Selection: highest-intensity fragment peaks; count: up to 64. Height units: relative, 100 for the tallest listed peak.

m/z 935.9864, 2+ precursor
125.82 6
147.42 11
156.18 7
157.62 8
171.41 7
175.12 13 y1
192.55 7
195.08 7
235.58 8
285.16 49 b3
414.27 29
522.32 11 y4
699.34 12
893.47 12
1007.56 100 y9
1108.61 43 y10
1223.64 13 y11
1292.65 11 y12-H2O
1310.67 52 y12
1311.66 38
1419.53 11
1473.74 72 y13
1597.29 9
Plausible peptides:
1. LGNLYSDTPTLSSPIHR - 0.99
Formula: C82H131N23O27 | Intensity explained: 68% | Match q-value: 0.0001 | Source protein: Anillin-like isoform X1 (LOC113494262, A0A7E5VJE7) | Species: Trichoplusia ni | Observed mass: 1869.958 Da

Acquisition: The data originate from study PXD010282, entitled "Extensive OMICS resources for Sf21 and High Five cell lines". The study covers Spodoptera frugiperda and Trichoplusia ni. The digestion used trypsin. Fragments with a clear isotope pattern were recalculated as singly charged ions.